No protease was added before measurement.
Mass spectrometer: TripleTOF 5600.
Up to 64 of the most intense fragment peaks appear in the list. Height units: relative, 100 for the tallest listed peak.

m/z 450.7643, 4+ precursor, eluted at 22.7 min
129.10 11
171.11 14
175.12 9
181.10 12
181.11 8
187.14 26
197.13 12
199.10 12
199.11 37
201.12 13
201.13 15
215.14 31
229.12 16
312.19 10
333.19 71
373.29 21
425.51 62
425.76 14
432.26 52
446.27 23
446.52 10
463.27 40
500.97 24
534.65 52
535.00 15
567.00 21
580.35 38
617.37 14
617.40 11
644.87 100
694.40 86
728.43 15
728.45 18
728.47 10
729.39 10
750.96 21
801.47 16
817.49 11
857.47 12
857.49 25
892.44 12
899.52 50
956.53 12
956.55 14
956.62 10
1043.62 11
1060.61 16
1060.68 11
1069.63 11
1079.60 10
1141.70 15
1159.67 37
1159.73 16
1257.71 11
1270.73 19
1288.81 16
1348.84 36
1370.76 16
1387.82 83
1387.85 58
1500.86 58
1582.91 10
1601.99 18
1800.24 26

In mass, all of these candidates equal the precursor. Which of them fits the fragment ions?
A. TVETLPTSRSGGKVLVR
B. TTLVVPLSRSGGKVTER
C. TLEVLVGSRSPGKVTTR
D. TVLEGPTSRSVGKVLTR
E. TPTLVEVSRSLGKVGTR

E

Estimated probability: 99%
Fragment ions: 181.10: b2-H2O, 199.11: b2, 215.14: internal TL, 229.12: internal VE, 312.19: internal PTL, 333.19: y3, 432.26: y4, 446.27: prec-H2O⁴⁺, 446.52: prec-H2O⁴⁺+i, 463.27: y13³⁺, 500.97: y14³⁺, 534.65: y15³⁺, 567.00: y16³⁺, 580.35: y11²⁺, 617.37: y6, 644.87: y12²⁺, 694.40: y13²⁺, 801.47: y15²⁺, 817.49: y8, 956.55: y9-NH3, 1060.61: y10, 1141.70: y11-H2O, 1159.67: y11, 1270.73: y12-H2O, 1370.76: y13-NH3, 1387.82: y13, 1500.86: y14